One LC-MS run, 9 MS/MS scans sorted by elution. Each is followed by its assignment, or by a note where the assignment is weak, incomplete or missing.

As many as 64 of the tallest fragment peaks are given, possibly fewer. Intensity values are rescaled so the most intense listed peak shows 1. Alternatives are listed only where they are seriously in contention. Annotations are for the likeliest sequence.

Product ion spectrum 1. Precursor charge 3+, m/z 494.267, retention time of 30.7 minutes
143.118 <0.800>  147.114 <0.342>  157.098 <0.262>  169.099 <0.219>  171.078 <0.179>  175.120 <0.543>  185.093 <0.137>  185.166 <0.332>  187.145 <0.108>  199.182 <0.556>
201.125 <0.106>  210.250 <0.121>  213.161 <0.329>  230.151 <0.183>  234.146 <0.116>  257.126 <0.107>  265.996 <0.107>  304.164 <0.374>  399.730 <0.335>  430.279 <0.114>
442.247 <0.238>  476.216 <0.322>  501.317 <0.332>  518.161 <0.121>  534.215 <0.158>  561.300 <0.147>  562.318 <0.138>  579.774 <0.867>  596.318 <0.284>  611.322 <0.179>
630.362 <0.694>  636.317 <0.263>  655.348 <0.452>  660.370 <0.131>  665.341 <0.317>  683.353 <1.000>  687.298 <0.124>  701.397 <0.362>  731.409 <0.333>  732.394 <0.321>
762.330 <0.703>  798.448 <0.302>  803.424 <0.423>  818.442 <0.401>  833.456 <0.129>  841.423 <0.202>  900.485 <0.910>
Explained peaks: 683.353 (b(6)); 630.362 (y(6)); 175.120 (y(1)); 701.397 (y(7)); 399.730 (y(8)(2+)); 501.317 (y(5)); 665.341 (b(6)-H2O); 798.448 (y(8)); 596.318 (b(5)); 442.247 (b(3)); 430.279 (y(4))
Match: (+57.02)-RVEPGSPAEAAALR
Certainty: 65%
Other contenders: RVE(+57.02)PGSPAEAAALR, probability 5%

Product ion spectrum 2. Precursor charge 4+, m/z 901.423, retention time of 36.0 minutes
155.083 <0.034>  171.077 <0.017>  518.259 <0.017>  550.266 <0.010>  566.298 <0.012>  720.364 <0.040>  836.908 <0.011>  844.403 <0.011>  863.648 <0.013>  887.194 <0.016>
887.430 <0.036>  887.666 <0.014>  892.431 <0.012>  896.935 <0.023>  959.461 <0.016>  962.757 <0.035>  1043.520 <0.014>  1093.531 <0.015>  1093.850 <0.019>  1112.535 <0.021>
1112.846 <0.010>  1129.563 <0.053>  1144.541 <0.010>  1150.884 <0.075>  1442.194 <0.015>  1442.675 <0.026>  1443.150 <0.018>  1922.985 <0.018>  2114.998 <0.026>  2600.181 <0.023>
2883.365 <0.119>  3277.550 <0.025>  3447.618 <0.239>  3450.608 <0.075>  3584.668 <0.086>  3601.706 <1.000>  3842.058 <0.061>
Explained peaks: 2883.365 (y(31)); 1129.563 (y(12)); 720.364 (b(8)); 155.083 (b(2)); 2600.181 (y(28)); 896.935 (precursor-H2O(4+)); 1112.535 (y(36)(3+)); 518.259 (y(6)); 959.461 (y(10)); 1093.531 (y(35)(3+)); 1442.194 (y(31)(2+)); 550.266 (b(6))
Match: GPP(+15.99)GPQGLP(+15.99)GLAGTAGEP(+15.99)GRDGNP(+15.99)GSDGLP(+15.99)GRDGSP(+15.99)GGK
Certainty: 35%
Other contenders: nothing close

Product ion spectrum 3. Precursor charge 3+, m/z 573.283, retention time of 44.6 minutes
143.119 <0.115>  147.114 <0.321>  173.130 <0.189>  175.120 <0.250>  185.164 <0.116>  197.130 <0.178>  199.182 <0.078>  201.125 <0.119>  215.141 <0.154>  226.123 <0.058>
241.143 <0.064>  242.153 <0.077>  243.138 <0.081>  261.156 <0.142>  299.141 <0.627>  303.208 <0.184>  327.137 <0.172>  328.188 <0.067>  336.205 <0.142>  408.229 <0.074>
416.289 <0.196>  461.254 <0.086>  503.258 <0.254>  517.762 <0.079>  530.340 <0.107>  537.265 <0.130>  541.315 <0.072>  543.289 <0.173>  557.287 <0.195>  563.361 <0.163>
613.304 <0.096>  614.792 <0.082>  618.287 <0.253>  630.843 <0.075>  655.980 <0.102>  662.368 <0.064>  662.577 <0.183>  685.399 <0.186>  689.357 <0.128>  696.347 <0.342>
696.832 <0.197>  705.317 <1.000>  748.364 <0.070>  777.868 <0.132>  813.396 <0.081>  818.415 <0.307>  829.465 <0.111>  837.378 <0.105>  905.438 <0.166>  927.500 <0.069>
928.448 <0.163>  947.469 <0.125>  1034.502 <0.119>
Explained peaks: 705.317 (y(6)); 818.415 (y(7)); 503.258 (y(4)); 618.287 (y(5)); 175.120 (y(1)); 557.287 (b(5)); 905.438 (y(8)); 215.141 (a(2)); 243.138 (b(2))
Match: Q(+0.98)ISNLQQSISDAEQR
Certainty: 40%
Other contenders: QISN(+0.98)LQQSISDAEQR, probability 40%; QISNLQ(+0.98)QSISDAEQR, probability 10%; QISNLQQ(+0.98)SISDAEQR, probability 5%

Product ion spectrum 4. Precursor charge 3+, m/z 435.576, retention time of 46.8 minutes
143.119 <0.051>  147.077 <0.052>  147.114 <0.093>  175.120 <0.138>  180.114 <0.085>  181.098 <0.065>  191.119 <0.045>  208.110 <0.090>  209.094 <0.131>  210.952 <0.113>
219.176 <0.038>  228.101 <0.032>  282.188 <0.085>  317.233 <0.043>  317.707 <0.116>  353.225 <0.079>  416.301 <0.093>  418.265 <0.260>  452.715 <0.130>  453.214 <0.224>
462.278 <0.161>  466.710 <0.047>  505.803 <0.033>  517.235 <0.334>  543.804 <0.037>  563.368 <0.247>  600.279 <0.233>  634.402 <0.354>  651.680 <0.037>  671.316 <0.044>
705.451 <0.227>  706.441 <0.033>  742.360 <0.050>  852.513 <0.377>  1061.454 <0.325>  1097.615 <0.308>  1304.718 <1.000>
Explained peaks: 1304.718 (precursor); 634.402 (y(5)); 563.368 (y(4)); 600.279 (b(5)); 705.451 (y(6)); 175.120 (y(1)); 317.707 (y(5)(2+)); 282.188 (y(4)(2+)); 353.225 (y(6)(2+)); 742.360 (b(7)); 671.316 (b(6))
Match: KPDQMAALFKR
Certainty: 70%
Other contenders: nothing close

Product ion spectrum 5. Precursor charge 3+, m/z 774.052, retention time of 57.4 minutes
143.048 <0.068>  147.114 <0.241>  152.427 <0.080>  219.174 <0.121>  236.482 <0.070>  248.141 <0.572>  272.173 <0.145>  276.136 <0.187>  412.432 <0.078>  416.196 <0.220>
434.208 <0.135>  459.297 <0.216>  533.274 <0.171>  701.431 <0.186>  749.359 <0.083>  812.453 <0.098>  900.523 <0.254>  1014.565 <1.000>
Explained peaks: 1014.565 (y(10)); 248.141 (a(2)); 900.523 (y(9)); 147.114 (y(1)); 416.196 (b(4)-H2O); 459.297 (y(5)); 276.136 (b(2)); 701.431 (y(7)); 533.274 (b(5)); 434.208 (b(4)); 812.453 (y(8)-NH3); 749.359 (b(7))
Match: (+57.02)-AFSAVDTDGNGTINAQELGAALK
Certainty: 40%
Other contenders: nothing close

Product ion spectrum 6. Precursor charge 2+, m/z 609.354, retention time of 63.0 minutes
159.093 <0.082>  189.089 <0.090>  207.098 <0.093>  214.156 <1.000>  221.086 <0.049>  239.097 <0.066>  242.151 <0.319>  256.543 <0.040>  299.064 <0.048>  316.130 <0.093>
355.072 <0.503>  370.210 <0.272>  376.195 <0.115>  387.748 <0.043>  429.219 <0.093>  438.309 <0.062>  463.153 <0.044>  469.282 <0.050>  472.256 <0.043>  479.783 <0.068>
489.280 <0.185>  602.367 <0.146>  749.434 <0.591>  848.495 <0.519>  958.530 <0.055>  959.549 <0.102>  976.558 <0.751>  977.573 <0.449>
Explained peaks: 214.156 (a(2)); 976.558 (y(9)); 749.434 (y(7)); 848.495 (y(8)); 242.151 (b(2)); 370.210 (b(3)); 489.280 (y(5)); 602.367 (y(6)); 376.195 (y(4)); 479.783 (y(9)-H2O(2+)); 469.282 (b(4)); 472.256 (y(5)-NH3)
Match: (+57.02)-AIQVFLLGGSR
Certainty: 65%
Other contenders: nothing close

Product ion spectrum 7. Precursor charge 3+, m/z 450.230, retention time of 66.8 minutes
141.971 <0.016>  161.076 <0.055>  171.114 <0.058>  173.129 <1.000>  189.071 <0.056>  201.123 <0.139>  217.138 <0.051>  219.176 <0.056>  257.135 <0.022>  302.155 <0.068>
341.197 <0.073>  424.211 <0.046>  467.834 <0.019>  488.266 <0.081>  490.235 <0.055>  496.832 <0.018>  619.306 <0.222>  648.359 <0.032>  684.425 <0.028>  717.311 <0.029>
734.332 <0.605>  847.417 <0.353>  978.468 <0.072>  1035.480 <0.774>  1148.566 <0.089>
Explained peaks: 173.129 (a(2)); 1035.480 (y(8)); 734.332 (y(5)); 847.417 (y(6)); 619.306 (y(4)); 201.123 (b(2)); 1148.566 (y(9)); 488.266 (y(3)); 341.197 (y(2)); 978.468 (y(7)); 302.155 (int IGM); 171.114 (int IG); 189.071 (int GM); 161.076 (int GM-CO); 424.211 (y(6)(2+)); 717.311 (y(5)-NH3)
Match: SIIGMIDMFH(+57.02)K
Certainty: 70%
Other contenders: nothing close

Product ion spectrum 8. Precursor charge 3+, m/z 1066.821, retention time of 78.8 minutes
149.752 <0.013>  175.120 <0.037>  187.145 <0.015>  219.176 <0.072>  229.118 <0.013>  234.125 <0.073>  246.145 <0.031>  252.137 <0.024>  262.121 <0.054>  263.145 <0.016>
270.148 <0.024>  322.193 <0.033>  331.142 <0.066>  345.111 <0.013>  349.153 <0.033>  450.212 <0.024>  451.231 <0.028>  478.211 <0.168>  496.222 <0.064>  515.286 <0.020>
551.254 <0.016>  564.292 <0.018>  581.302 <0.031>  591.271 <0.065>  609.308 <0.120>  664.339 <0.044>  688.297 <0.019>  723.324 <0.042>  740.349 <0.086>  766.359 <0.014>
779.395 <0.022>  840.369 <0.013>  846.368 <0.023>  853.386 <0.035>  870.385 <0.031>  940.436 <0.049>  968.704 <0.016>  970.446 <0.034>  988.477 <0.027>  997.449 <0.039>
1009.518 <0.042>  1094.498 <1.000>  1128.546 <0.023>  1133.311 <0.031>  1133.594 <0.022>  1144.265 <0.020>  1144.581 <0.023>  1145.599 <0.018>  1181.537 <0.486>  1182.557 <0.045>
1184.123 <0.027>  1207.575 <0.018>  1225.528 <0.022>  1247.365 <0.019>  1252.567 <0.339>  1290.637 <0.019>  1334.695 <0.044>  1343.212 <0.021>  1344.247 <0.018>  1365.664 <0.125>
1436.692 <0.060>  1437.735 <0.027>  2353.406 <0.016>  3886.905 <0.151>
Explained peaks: 1094.498 (y(9)); 1181.537 (y(10)); 1252.567 (y(11)); 478.211 (b(4)-H2O); 1365.664 (y(12)); 609.308 (b(5)); 740.349 (b(6)); 234.125 (a(2)); 331.142 (b(3)-H2O); 591.271 (y(10)(2+)); 496.222 (b(4)); 1436.692 (y(13)); 262.121 (b(2)); 940.436 (y(7)); 997.449 (y(8)); 175.120 (y(1)); 853.386 (y(6)); 970.446 (b(8)-H2O); 349.153 (b(3)); 322.193 (y(2)); 451.231 (y(3)); 988.477 (b(8))
Match: (+57.02)-GFSFIMFTSAGSEGTGQALASPGSC(+57.02)LEEFR
Certainty: 65%
Other contenders: nothing close

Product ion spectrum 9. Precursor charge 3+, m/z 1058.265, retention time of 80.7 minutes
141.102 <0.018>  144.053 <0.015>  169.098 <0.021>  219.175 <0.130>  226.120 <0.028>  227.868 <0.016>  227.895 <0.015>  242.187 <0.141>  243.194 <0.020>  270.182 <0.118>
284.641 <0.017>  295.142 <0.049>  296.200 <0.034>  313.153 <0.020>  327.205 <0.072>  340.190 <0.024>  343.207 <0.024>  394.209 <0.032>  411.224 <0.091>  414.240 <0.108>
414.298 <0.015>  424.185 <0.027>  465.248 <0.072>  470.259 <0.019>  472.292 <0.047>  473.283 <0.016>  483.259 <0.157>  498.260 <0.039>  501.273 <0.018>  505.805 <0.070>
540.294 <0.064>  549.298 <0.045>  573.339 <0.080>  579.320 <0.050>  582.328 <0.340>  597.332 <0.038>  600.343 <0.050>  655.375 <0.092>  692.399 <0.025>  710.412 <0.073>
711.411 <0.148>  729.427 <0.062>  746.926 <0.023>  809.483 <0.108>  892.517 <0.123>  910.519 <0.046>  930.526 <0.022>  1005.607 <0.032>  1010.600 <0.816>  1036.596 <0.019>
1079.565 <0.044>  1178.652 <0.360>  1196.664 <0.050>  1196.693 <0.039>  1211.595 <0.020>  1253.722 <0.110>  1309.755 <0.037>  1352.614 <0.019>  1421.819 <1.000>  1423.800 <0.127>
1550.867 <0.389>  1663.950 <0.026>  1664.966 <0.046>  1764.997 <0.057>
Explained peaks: 1421.819 (y(15)); 1010.600 (y(10)); 1550.867 (y(16)); 1178.652 (b(12)-H2O); 582.328 (b(6)-H2O); 483.259 (b(5)-H2O); 711.411 (y(15)(2+)); 242.187 (a(2)); 1423.800 (y(29)(2+)); 270.182 (b(2)); 1253.722 (y(13)); 414.240 (b(4)); 655.375 (y(6)-NH3); 411.224 (int PLEA); 573.339 (y(5)); 327.205 (b(3)); 505.805 (y(10)(2+)); 729.427 (y(7)); 1764.997 (y(18)); 1196.664 (b(12)); 600.343 (b(6)); 472.292 (y(4)); 1664.966 (y(17) M+1); 1079.565 (b(11)-H2O); 1196.693 (y(12)); 498.260 (int PLEAS); 597.332 (int PLEASV); 1309.755 (b(13)); 226.120 (int PAG); 1663.950 (y(17)); 340.190 (int PLE); 169.098 (int PA); 313.153 (int PAGS); 141.102 (int PA-CO); 501.273 (b(5))
Match: (+57.02)-VLGSSVPLEASVLVTIEPAGSVPALGVTPTVR
Certainty: 70%
Other contenders: nothing close

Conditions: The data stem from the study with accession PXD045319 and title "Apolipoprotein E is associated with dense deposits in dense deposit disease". Sample source (organism): Homo sapiens. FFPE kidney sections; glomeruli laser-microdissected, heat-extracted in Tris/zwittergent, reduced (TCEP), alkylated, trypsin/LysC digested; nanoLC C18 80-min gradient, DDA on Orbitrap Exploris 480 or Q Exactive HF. The sample: material: laser-microdissected glomeruli (FFPE kidney biopsy); clinical group: C3 glomerulonephritis. Digestion protease: trypsin.